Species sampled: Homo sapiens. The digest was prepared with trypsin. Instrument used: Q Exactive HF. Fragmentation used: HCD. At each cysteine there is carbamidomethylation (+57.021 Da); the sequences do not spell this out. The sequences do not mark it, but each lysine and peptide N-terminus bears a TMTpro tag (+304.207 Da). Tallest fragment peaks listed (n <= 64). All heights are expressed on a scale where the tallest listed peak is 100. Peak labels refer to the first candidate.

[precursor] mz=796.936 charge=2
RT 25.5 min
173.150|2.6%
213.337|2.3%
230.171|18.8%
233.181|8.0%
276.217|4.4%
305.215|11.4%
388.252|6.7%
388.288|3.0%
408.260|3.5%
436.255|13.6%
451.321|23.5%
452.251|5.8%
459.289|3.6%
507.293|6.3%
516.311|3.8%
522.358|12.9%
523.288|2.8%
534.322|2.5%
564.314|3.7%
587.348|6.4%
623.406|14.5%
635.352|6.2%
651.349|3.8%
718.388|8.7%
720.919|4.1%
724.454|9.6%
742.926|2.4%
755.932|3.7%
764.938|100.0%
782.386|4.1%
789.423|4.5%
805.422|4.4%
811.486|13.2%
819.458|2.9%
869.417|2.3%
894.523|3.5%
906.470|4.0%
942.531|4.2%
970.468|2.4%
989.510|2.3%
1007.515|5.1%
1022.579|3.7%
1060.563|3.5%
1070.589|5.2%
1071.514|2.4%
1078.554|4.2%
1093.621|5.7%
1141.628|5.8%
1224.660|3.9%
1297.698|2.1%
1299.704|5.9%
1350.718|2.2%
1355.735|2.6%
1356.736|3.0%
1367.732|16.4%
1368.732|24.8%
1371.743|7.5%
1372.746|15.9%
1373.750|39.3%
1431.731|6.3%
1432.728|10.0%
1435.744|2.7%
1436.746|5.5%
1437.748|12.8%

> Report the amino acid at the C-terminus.
Lysine, K.

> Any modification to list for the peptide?
Yes, the peptide has oxidation on M1.

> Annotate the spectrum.
305.215 is whole tag; 451.321 is y1; 452.251 is b1; 459.289 is b2-CH4SO; 516.311 is b3-CH4SO; 522.358 is y2; 523.288 is b2; 587.348 is b4-CH4SO; 623.406 is y3; 651.349 is b4; 718.388 is b5-CH4SO; 724.454 is y4; 764.938 is p-CH4SO++; 782.386 is b5; 805.422 is b6-CH4SO; 811.486 is y5; 869.417 is b6; 906.470 is b7-CH4SO; 942.531 is y6; 970.468 is b7; 1007.515 is b8-CH4SO; 1070.589 is y8; 1071.514 is b8; 1078.554 is b9-CH4SO; 1141.628 is y9

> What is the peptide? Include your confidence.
{"M(+15.99)AGAMSTTAK": "95%"}

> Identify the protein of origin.
Charged multivesicular body protein 2b (CHMP2B, Q9UQN3), residues 98 to 107.

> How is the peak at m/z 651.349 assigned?
m/z 651.349 is assigned as b4, that is, the first 4 residues (MAGA), charge 1+.

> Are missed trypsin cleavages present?
The peptide contains none.